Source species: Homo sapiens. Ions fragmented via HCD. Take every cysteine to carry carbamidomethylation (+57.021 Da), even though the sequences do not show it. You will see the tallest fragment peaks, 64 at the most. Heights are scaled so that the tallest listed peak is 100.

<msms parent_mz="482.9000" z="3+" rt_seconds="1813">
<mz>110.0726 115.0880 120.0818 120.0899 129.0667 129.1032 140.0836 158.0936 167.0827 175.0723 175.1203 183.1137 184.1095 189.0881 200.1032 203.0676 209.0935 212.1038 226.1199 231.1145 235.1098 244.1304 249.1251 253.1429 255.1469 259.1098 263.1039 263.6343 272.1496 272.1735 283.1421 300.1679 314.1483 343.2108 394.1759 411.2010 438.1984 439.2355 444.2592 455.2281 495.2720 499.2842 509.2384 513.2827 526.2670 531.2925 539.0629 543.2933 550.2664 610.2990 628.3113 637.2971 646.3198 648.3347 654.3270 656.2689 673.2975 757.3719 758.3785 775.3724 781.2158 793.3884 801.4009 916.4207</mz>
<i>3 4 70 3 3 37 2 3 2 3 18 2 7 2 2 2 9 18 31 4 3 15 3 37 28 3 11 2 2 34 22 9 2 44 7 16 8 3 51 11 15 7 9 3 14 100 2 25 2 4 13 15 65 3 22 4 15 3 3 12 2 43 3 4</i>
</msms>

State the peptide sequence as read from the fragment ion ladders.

Precursor m/z 482.9000, charge 3+, neutral mass 1445.678 Da.

From the C-terminus, the y series, with water plus one proton (19.018) as its origin:
y1 175.1203: +156.1025 = R
y2 272.1735: +97.0532 = P
y3 343.2108: +71.0373 = A
y4 444.2592: +101.0484 = T
y5 531.2925: +87.0333 = S
y6 646.3198: +115.0273 = D
y7 793.3884: +147.0686 = F
Intact peptide (MH+) less the final y ion: 653.30 = a gap that this step does not resolve

Reading the b ions from the N-terminus, with a proton (1.007) as the start:
b2 244.1304: +243.1231 = maybe D + K, or R + S; order not shown
b4 455.2281: +211.0977 = maybe N + P; order not shown
b5 526.2670: +71.0389 = A
b6 654.3270: +128.0600 = Q
b7 801.4009: +147.0739 = F
b8 916.4207: +115.0198 = D

Combined: [gap 243.1231][gap 211.0977]AQFDSTAPR. These steps give only the mass of each gap.

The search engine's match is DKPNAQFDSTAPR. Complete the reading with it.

The gap of 243.1231 is DK, calculated 243.122.
The gap of 211.0977 is PN, calculated 211.096.
The peptide's calculated mass is 1445.690 Da.

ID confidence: very likely, 90%
Explained peaks:
y1 175.1203
y2 272.1735
y3 343.2108
y4 444.2592
y5 531.2925
y6 646.3198
y7 793.3884
b2 244.1304
b4 455.2281
b5 526.2670
b5²⁺ 263.6343
b6 654.3270
b7 801.4009
b8 916.4207
y1-NH3 158.0936
y2-NH3 255.1469
y5-H2O 513.2827
y6-H2O 628.3113
y7-H2O 775.3724
b2-H2O 226.1199
b4-NH3 438.1984
b5-NH3 509.2384
b6-NH3 637.2971
internal DS-CO 175.0723
internal PN-CO 184.1095
internal ST 189.0881
internal AQ 200.1032
internal DS 203.0676
internal PN 212.1038
internal FD-CO 235.1098
internal FD 263.1039
internal PNA 283.1421
internal NAQ 314.1483
internal PNAQ 411.2010
internal PNAQFD 673.2975
imm(F) 120.0818